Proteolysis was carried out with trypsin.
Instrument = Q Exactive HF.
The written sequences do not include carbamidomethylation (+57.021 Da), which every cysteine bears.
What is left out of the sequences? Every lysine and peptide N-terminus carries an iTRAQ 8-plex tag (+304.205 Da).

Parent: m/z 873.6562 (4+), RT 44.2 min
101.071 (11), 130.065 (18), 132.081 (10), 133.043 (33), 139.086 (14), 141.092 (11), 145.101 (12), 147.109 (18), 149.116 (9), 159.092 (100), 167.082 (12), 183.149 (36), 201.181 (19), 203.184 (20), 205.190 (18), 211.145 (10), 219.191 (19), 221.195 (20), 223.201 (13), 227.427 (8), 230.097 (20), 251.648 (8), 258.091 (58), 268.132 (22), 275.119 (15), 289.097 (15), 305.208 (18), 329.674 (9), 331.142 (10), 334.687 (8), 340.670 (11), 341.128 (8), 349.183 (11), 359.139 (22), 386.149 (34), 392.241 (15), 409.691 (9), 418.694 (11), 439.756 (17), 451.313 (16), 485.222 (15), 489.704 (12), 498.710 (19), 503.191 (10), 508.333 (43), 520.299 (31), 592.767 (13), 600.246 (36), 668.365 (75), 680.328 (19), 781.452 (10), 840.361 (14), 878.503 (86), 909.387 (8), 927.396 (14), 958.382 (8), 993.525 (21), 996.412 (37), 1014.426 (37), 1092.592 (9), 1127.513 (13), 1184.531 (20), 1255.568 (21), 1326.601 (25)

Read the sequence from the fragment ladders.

The precursor m/z of 873.6562 at charge 4+ translates to a neutral mass of 3490.596 Da.

y ladder from the C-terminus, baseline water + proton = 19.018:
y1 451.313: +432.295 = K(+304.21)
y2 508.333: +57.020 = G
y3 668.365: +160.032 = C(+57.02)
y4 781.452: +113.087 = L/I
y5 878.503: +97.051 = P
y6 993.525: +115.022 = D
y7 1092.592: +99.067 = V
Gap from the last y ion to MH+: 2399.01 = a gap, left open

The b series is read from the N-terminus and starts from a proton (1.007):
b1 392.241: +391.234 = S with the terminal +304.21
b2 520.299: +128.058 = Q
b3 680.328: +160.029 = C(+57.02)
b4 840.361: +160.033 = C(+57.02)
b5 927.396: +87.035 = S
b6 1014.426: +87.030 = S
b7 1127.513: +113.087 = L/I
b8 1184.531: +57.018 = G
b9 1255.568: +71.037 = A
b10 1326.601: +71.033 = A

From b 1326.601, y 1092.592 and the neutral mass: 1073.42 = a gap, left open

These singly charged ions give only part of the sequence: SQCCSSLGAA<gap 1073.42>VDPLCGK. Mass does not tell L from I, so L stands for either.

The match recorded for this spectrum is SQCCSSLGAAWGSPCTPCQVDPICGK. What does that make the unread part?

Gap 1073.42 -> WGSPC[Carbamidomethyl]TPC[Carbamidomethyl]Q (1073.406)
Peptide mass: 3490.602 Da (calculated).

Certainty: almost certain
Annotation: 101.071 -> immonium Q | 133.043 -> immonium C(cam) | 159.092 -> immonium W | 183.149 -> internal-PI-CO | 211.145 -> internal-PI | 230.097 -> internal-PC-CO | 258.091 -> internal-PC | 289.097 -> internal-QC | 331.142 -> internal-ICG | 334.687 -> y3++ | 341.128 -> internal-PCT-H2O | 359.139 -> internal-PCT | 386.149 -> internal-PCQ | 392.241 -> b1+ | 439.756 -> y5++ | 451.313 -> y1+ | 503.191 -> internal-CQVD | 508.333 -> y2+ | 520.299 -> b2+ | 600.246 -> internal-PCQVD | 668.365 -> y3+ | 680.328 -> b3+ | 781.452 -> y4+ | 840.361 -> b4+ | 878.503 -> y5+ | 909.387 -> b5-H2O+ | 927.396 -> b5+ | 993.525 -> y6+ | 996.412 -> b6-H2O+ | 1014.426 -> b6+ | 1092.592 -> y7+ | 1127.513 -> b7+ | 1184.531 -> b8+ | 1255.568 -> b9+ | 1326.601 -> b10+